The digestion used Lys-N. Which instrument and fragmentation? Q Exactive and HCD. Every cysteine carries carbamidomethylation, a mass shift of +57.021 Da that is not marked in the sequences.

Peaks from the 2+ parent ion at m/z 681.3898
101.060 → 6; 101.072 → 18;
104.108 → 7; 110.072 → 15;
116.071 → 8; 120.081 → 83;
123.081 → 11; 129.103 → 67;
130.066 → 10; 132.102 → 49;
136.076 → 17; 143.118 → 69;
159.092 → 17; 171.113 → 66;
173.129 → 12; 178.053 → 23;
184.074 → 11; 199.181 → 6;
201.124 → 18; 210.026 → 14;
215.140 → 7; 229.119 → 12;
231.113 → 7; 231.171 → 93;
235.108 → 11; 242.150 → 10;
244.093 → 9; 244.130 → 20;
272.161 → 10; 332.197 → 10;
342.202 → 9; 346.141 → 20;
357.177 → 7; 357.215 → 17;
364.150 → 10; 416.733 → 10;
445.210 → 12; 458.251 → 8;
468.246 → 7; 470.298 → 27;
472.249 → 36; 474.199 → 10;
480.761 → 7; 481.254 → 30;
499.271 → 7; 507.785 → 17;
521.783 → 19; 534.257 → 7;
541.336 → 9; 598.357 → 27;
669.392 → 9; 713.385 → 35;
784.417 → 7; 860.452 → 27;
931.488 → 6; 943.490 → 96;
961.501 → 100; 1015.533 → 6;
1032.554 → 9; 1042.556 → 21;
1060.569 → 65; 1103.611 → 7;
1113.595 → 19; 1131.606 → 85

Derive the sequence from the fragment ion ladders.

The uncharged mass of the precursor at m/z 681.3898 (2+) is 1360.765 Da.

b series, N-terminal end first, starting from the mass of a proton (1.007):
b2 244.130: +243.123 = a gap (could be D + K, or R + S, in either order)
b3 357.215: +113.085 = L/I
b4 470.298: +113.083 = L/I
b5 598.357: +128.059 = Q
b6 713.385: +115.028 = D
b7 860.452: +147.067 = F
b8 961.501: +101.049 = T
b9 1060.569: +99.068 = V
b10 1131.606: +71.037 = A
Final b -> MH+ less water: 212.16 = a gap (could be L/I + V, in either order)

Partial sequence: [243.123 Da]LLQDFTVA[212.16 Da]. Mass does not tell L from I, so L stands for either.

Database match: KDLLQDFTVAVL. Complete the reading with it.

243.123 = KD (calculated 243.122)
212.16 = VL (calculated 212.152)
Whole peptide: calculated 1360.760 Da, measured 1360.765.

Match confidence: 99%
Identified fragments:
b8: 961.501
b8-H2O: 943.490
y2: 231.171
b10: 1131.606
Imm-F: 120.081
internal-VA-CO: 143.118
internal-VA: 171.113
b9: 1060.569
y1: 132.102
b8-H2O(2+): 472.249
b6: 713.385
b8(2+): 481.254
b7: 860.452
b5: 598.357
b4: 470.298
b9-H2O: 1042.556
internal-DFT-H2O: 346.141
b2: 244.130
b10-H2O: 1113.595
b9-H2O(2+): 521.783
Imm-Q: 101.072
internal-TV: 201.124
b3: 357.215
internal-TV-CO: 173.129
internal-DL: 229.119
internal-LQ: 242.150
internal-DFT: 364.150
internal-TVA: 272.161
internal-QD: 244.093
internal-DLL: 342.202
a10: 1103.611
internal-LQD: 357.177